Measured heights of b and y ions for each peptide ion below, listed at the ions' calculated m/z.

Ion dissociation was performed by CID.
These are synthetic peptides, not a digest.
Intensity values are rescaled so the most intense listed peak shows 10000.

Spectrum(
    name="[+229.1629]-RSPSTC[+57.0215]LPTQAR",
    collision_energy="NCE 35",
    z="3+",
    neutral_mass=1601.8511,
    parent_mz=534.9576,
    x=np.array([572.3151,459.7369,516.2789,679.3584,714.8770,615.3291,517.2584,685.3992,286.6612,475.2623,175.1190,329.1977,657.3881,845.4298,237.1553,379.7216,374.2146,564.8053,193.6393,246.1561,946.4775,1031.5505,1130.5623,423.2185,473.3033,565.7848,918.4665,343.2032,386.2713,758.4358,1033.5095]),
    height=np.array([10000,5498,5498,4199,2900,2000,1801,1600,1100,1100,800,800,700,700,600,600,500,500,400,400,400,400,400,300,300,300,300,200,200,200,200]),
    label=["y5","b6 2+","b7 2+","b10 2+","b11 2+","b9 2+","y9 2+","y6","y5 2+","y4","y1","b4 2+","b4","y7","b2 2+","b5 2+","y3","b8 2+","b1 2+","y2","y8","b7","y10","y7 2+","b2","y10 2+","b6","y6 2+","b1","b5","y9"]
)

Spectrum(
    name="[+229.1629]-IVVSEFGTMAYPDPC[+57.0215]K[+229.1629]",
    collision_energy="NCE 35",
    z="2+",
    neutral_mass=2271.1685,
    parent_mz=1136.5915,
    x=np.array([633.3591,1639.8239,1264.6809,845.4388,1427.7443,748.3861,1062.6033,757.4657,1079.5393,376.2757,904.5341,915.9338,1008.5022,1210.5798,1736.8767,605.7935,866.3996,961.5556,1193.6438,442.3227,541.3911,628.4232,1368.6489,1515.7173,1896.9073,536.3064,758.3623,1311.6274,1731.7920]),
    height=np.array([10000,5586,3823,3530,3235,2942,2646,2059,2059,1765,1471,1177,1177,1177,1177,883,883,883,883,588,588,588,588,588,588,294,294,294,294]),
    label=["y3","b13","b10","y5","b11","y4","b8","b5","y7","y1","b6","y14 2+","y6","y8","b14","y8 2+","y13 2+","b7","b9","b2","b3","b4","y10","y11","b15","y2","y11 2+","y9","y13"]
)

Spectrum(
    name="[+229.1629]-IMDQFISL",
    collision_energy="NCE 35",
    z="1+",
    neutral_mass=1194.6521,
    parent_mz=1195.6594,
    x=np.array([977.5328,864.4487,589.3217,1064.5648,717.3802,474.2948,343.2543,607.3450]),
    height=np.array([10000,7402,5000,3999,2800,500,200,200]),
    label=["b6","b5","b3","b7","b4","b2","b1","y5"]
)

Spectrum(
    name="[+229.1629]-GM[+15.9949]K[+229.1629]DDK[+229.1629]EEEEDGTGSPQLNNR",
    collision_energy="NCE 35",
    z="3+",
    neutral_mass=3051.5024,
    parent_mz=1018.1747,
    x=np.array([1043.5228,1005.5007,1074.0061,1416.6350,741.4002,818.9446,906.5119,947.9872,986.5014,1158.5498,1439.7026,511.2731,754.4233,883.4659,885.4537,1287.5924]),
    height=np.array([10000,4707,4119,2942,1765,1177,1177,1177,1177,1177,1177,588,588,588,588,588]),
    label=["y10","b11 2+","y17 2+","y13","y6","b8 2+","b4","b10 2+","y9","y11","b20 2+","b5 2+","b7 2+","b9 2+","y8","y12"]
)

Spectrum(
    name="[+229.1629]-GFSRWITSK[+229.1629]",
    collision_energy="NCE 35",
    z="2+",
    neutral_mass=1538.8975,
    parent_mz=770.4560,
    x=np.array([863.5188,677.4395,564.3555,463.3078,376.2757,1077.6042,976.5566,434.2601,1164.6364,521.2921,1106.6520,627.3638,553.8296,582.8218,510.3136,287.1917,539.3058,1253.7203,339.2234,488.7820,432.2399]),
    height=np.array([10000,7598,6602,4299,3999,2000,1899,1801,1801,1400,1300,1200,1000,800,700,500,500,400,200,200,100]),
    label=["y5","y4","y3","y2","y1","b7","b6","b2","b8","b3","y7","y8 2+","y7 2+","b8 2+","y6 2+","b1","b7 2+","y8","y4 2+","b6 2+","b5 2+"]
)

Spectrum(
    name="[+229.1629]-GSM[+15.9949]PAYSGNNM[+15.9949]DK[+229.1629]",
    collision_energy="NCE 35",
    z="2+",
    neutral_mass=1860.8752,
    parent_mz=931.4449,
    x=np.array([376.2757,1486.6140,1341.6306,852.4123,1010.4774,521.2591,1173.5408,788.3527,374.2237,689.3490,923.4454,1110.5087,491.3027,671.3190,752.3810,638.3381,866.4240,939.4443,1224.5516,1371.5870,287.1917,618.3119,1244.5779,1488.6660,1575.6981,996.4658]),
    height=np.array([10000,7202,5469,3867,3066,2800,1866,1466,1333,1333,1333,800,667,533,533,400,400,400,400,400,267,267,267,267,267,133]),
    label=["y1","b12","y10","b6","y7","b3","y8","y12 2+","b2","b5","y6","b9","y2","y10 2+","y4","y3","y5","b7","b10","b11","b1","b4","y9","y11","y12","b8"]
)

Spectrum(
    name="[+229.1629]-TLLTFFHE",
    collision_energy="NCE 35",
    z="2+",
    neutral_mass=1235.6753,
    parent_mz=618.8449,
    x=np.array([952.5705,805.5021,285.1194,545.3184,658.4337,432.1878,557.3860,579.2562,444.3019,397.1976,680.3038,331.2179,793.3879,906.4720]),
    height=np.array([10000,4099,3799,3401,1600,1100,1000,600,400,300,300,200,100,100]),
    label=["b6","b5","y2","b7 2+","b4","y3","b3","y4","b2","y6 2+","y5","b1","y6","y7"]
)

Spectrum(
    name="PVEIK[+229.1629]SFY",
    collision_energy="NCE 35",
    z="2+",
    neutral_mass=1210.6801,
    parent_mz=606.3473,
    x=np.array([515.8104,398.7601,1015.5662,773.4395,326.1711,886.5236,442.2762,796.5130,439.2551,197.1284,883.5450,508.2867,329.1496,416.1816,557.8209,1114.6345,387.2234,1030.6134]),
    height=np.array([10000,5498,3501,3101,2300,2300,2000,1899,1200,1000,800,700,500,300,200,200,100,100]),
    label=["b7 2+","b5 2+","y6","y4","b3","y5","b6 2+","b5","b4","b2","b6","y6 2+","y2","y3","y7 2+","y7","y4 2+","b7"]
)

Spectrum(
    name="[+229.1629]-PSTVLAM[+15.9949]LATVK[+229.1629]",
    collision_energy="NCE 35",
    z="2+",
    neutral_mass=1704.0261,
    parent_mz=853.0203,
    x=np.array([798.4922,376.2757,614.3711,727.4551,576.3918,647.4290,1091.6696,475.3441,515.3027,760.5130,945.5276,978.5855,1058.6117,1129.6488]),
    height=np.array([10000,7500,7500,7500,5000,5000,5000,2500,2500,2500,2500,2500,2500,2500]),
    label=["b6","y1","b4","b5","y3","y4","y8","y2","b3","y5","b7","y7","b8","b9"]
)

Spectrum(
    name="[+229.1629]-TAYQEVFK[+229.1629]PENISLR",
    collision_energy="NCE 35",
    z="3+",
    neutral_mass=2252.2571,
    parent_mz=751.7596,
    x=np.array([713.4108,828.4574,716.4297,1040.0800,822.4195,826.4584,666.8955,962.0305,983.5380,602.3621,883.4799,593.3613,926.5120,693.3769,731.4046,921.4879,940.0219,565.3184,402.2550,1068.5563,780.9510,1332.7837,331.2179,1185.7153,375.2350,488.3191,414.7323,761.9371,1425.8142,1431.8522,1560.8947]),
    height=np.array([10000,5298,3000,2700,2600,2200,2000,2000,1899,1700,1600,1200,1200,1100,1100,1100,900,800,700,700,600,600,500,400,300,300,100,100,100,100,100]),
    label=["b8 2+","y7","y10 2+","b14 2+","b5","b10 2+","y9 2+","y14 2+","b13 2+","y5","b11 2+","y8 2+","y13 2+","b4","y6","b6","b12 2+","b3","b2","b7","y11 2+","y9","b1","y8","y3","y4","y7 2+","b9 2+","b8","y10","y11"]
)

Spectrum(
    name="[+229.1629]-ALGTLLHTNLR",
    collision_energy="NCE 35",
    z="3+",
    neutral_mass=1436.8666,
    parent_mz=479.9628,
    x=np.array([640.3525,503.2936,685.4446,468.2974,320.6799,798.5287,572.3605,377.2219,753.4366,402.2459,632.3848,518.8213,433.7640,575.8427,512.7985,175.1190,471.3128,288.2030,414.2914,301.2073,569.3406]),
    height=np.array([10000,9302,9102,8398,7002,6499,3899,2200,1700,1600,1300,1000,700,700,600,400,400,200,200,100,100]),
    label=["y5","y4","b5","b7 2+","y5 2+","b6","b4","y6 2+","y6","y3","b10 2+","b8 2+","y7 2+","b9 2+","y9 2+","y1","b3","y2","b2","b1","y10 2+"]
)